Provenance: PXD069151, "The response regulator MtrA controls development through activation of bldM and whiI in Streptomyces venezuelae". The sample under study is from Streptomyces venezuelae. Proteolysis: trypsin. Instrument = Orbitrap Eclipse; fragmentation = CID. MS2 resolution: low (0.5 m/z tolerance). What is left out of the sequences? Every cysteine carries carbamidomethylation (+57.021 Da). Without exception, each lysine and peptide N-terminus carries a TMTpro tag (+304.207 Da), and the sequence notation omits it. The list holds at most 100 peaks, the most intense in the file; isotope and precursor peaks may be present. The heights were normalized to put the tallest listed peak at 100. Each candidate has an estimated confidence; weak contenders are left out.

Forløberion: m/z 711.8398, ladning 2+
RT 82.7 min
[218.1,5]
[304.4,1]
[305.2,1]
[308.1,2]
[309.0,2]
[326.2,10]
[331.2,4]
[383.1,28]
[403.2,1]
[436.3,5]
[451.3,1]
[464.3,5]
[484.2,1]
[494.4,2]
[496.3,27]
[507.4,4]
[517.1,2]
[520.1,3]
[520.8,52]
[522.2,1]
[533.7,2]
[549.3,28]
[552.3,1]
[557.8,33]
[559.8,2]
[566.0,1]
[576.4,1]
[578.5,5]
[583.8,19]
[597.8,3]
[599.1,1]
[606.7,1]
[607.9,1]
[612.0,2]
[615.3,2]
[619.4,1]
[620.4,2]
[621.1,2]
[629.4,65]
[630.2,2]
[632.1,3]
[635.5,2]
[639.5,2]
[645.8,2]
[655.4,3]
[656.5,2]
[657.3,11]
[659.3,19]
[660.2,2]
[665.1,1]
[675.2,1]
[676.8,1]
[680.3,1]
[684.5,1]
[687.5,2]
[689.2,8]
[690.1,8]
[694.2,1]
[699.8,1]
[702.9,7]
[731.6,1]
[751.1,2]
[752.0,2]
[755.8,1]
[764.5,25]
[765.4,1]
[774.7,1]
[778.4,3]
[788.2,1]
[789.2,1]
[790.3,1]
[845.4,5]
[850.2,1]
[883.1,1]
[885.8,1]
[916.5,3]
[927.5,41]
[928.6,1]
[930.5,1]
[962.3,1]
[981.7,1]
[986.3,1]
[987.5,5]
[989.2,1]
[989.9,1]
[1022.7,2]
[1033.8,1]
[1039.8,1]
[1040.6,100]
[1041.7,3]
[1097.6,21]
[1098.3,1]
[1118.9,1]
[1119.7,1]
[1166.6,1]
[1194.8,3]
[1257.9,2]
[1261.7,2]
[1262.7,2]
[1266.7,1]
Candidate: MAAGEYIGCF
Conf.: 99%
Share of listed intensity explained: 47%
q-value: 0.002
Taxon: Streptomyces venezuelae
Precursor neutral mass: 1421.665 Da
Cleavage: one end was not made by the enzyme
Fragment matches: {"326.2": "y2+", "383.1": "y3+", "436.3": "b1+", "496.3": "y4+", "507.4": "b2+", "578.5": "b3+", "659.3": "y5+", "660.2": "y5+ isotope", "702.9": "precursor-H2O++", "764.5": "b5+", "765.4": "b5+ isotope", "845.4": "y7+", "916.5": "y8+", "927.5": "b6+", "928.6": "b6+ isotope", "987.5": "y9+", "1040.6": "b7+", "1041.7": "b7+ isotope", "1097.6": "b8+"}